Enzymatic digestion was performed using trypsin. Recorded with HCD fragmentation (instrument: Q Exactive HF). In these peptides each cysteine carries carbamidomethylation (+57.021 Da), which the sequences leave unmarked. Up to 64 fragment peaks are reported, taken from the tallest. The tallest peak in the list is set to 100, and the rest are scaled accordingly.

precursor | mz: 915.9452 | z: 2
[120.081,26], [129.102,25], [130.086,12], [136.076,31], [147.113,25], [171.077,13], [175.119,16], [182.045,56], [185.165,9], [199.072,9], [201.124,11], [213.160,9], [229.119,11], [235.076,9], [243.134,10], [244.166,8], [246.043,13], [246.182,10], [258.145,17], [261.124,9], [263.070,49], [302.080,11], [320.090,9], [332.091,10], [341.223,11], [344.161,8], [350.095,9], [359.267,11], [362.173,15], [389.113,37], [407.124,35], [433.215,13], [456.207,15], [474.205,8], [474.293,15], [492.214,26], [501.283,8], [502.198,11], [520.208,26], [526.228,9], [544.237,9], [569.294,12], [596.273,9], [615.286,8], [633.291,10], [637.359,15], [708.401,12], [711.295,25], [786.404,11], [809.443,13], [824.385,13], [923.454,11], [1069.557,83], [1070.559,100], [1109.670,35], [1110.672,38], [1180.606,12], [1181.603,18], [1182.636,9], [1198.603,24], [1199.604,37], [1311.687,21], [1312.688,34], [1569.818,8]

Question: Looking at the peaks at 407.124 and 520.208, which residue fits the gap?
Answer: The match is leucine or isoleucine (L/I): gap 113.084, residue mass 113.084.

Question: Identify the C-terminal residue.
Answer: K (lysine).

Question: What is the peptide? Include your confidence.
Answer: DM(+15.99)SGLLEPYTAYDLVK (99%)

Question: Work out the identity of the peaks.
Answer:
- 129.102: y1-H2O
- 130.086: y1-NH3
- 136.076: Y immonium
- 147.113: y1
- 199.072: b2-CH4SO
- 235.076: a2
- 246.182: y2
- 258.145: internal SGL
- 263.070: b2
- 332.091: b3-H2O
- 344.161: internal PYT-H2O
- 359.267: y3
- 362.173: internal PYT
- 389.113: b4-H2O
- 407.124: b4
- 456.207: b5-CH4SO
- 474.293: y4
- 492.214: a5
- 502.198: b5-H2O
- 520.208: b5
- 569.294: b6-CH4SO
- 596.273: internal PYTAY
- 615.286: b6-H2O
- 633.291: b6
- 637.359: y5
- 708.401: y6
- 711.295: internal PYTAYD
- 809.443: y7
- 1069.557: y9
- 1070.559: y9 M+1
- 1198.603: y10
- 1311.687: y11

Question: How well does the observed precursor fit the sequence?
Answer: Calculated m/z 915.9451 implies an error of +0.1 ppm.

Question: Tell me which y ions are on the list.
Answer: y1, y2, y3, y4, y5, y6, y7, y9, y10 and y11.

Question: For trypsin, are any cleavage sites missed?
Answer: Count: 0.

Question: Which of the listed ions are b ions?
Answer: b2, b4, b5 and b6.